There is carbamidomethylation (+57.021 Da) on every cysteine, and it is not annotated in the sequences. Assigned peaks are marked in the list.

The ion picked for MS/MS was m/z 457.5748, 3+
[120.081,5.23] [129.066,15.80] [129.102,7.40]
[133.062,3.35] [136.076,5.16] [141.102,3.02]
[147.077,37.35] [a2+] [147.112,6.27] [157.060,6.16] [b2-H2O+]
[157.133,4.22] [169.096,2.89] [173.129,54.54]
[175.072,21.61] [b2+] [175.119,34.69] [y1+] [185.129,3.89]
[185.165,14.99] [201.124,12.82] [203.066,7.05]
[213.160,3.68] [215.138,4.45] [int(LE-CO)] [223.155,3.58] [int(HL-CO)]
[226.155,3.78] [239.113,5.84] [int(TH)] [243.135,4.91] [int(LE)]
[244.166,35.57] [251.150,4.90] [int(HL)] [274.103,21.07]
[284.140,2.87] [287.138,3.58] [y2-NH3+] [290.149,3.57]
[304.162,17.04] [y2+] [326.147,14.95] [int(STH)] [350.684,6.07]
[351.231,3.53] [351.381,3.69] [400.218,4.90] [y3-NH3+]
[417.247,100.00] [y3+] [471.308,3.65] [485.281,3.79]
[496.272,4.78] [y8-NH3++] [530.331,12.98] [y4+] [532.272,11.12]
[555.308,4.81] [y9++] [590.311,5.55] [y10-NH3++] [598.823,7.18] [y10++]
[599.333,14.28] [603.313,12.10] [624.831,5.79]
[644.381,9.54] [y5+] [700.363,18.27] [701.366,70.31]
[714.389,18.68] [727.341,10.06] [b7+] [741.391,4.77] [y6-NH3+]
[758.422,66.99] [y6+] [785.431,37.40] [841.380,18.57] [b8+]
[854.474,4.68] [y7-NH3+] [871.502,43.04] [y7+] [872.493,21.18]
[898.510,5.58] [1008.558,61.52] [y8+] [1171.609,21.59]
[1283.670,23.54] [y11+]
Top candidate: SSSTHLNNILER, probability 90%
Elemental formula: C56H95N19O21 | Precursor mass error: +5.5 ppm | Bonds covered: 11 of 11 | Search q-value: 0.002 | Measured neutral mass: 1369.703 Da | Order not shown by the fragments: none

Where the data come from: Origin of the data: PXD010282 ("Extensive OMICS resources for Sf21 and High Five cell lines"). The study's record names Spodoptera frugiperda and Trichoplusia ni. Conditions of this sample: strain: High Five; material: cells; extract: tryptic peptides, high pH reversed-phase prefractionated; method: MaxQuant Andromeda peak list, HCD FTMS. The digest was prepared with trypsin. The peak lists were processed by MaxQuant, which moves fragments of known charge to their 1+ m/z.